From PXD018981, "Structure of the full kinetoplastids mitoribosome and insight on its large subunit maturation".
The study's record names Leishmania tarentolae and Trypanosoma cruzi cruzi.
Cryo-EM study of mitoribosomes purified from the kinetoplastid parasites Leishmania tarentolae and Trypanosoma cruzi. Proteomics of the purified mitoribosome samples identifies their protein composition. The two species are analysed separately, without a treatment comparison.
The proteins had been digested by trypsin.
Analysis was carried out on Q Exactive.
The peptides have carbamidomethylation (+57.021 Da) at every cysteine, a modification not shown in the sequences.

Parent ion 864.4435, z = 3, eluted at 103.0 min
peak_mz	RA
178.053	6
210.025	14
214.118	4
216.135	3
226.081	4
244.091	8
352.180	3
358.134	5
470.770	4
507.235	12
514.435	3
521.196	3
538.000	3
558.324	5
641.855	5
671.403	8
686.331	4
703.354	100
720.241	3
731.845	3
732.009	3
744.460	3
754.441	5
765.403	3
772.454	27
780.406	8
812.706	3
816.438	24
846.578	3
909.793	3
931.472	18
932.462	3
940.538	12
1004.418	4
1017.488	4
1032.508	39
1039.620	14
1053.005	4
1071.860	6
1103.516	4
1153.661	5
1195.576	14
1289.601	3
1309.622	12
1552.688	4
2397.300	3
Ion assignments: 507.24 [y4] | 703.35 [y6 +PV] | 352.18 [y6 2+] | 816.44 [y7 +I] | 931.47 [y8 +D] | 1032.51 [y9 +T] | 1195.58 [y10 +Y] | 1309.62 [y11 +N] | 1552.69 [y13 +NE] | 1017.49 [y18 2+] | 558.32 [b6] | 671.40 [b7 +L] | 772.45 [b8 +T] | 940.54 [b10 +PA] | 470.77 [b10 2+] | 1039.62 [b11 +V] | 1153.66 [b12 +N] | 641.86 [b13 2+ +E] | 780.41 [b15 2+ +NY] | 686.33 [y6-NH3] | 754.44 [b8-H2O] | 744.46 [a8] | 214.12 [int. VN] | 216.14 [int. SK] | 226.08 [int. NE-H2O] | 244.09 [int. NE] | 358.13 [int. NEN] | 521.20 [int. NENY]
Peptide call: VAATSKLTPAVNENYTDIPVSNMR (99%)
Calculated mass: 2590.3061 Da; Precursor mass error: +1.0 ppm; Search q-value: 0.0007; Observed mass: 2590.309 Da; Termini: one end was not made by the enzyme; Stretches of unproven order: V1-K6, P9-A10, P19-V20, S21-R24